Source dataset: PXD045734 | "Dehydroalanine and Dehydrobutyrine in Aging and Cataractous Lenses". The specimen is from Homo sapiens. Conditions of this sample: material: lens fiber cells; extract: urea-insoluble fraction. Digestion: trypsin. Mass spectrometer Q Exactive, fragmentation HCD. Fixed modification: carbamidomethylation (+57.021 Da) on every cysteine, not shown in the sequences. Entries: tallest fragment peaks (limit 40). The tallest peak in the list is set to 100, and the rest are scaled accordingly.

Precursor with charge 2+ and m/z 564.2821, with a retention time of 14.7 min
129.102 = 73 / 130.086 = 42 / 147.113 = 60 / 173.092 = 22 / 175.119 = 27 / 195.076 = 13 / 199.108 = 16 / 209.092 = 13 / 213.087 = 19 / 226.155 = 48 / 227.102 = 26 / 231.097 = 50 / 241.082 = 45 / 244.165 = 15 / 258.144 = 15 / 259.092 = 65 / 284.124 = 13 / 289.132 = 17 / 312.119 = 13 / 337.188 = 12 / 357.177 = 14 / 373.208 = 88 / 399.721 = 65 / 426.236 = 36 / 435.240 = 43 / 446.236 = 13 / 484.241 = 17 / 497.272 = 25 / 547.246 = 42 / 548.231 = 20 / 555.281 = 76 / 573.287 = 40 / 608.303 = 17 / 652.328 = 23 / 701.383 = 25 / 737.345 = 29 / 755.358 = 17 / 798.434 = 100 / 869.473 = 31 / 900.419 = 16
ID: EEAPKAEPEK [99%]
Modified residues: none
Elemental formula: C48H78N12O19
Theoretical neutral mass: 1126.5506 Da
Intensity explained: 80%
Bonds covered: 6 of 9
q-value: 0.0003
Residues the ladder does not order: A6-E7, P8-E9
Annotation: 129.102 y1-H2O | 130.086 y1-NH3 | 147.113 y1 | 199.108 int(EP-CO) | 209.092 int(EP-H2O) | 226.155 int(PK) | 227.102 int(EP) | 231.097 a2 | 241.082 b2-H2O | 258.144 y2-H2O | 259.092 b2 | 312.119 b3-H2O | 373.208 y3 | 399.721 y7++ | 426.236 y8-H2O++ | 435.240 y8++ | 484.241 y4-H2O | 555.281 b5 | 573.287 y5 | 608.303 b6-H2O | 652.328 int(PKAEPE) | 701.383 y6 | 737.345 b7-H2O | 755.358 b7 | 798.434 y7 | 869.473 y8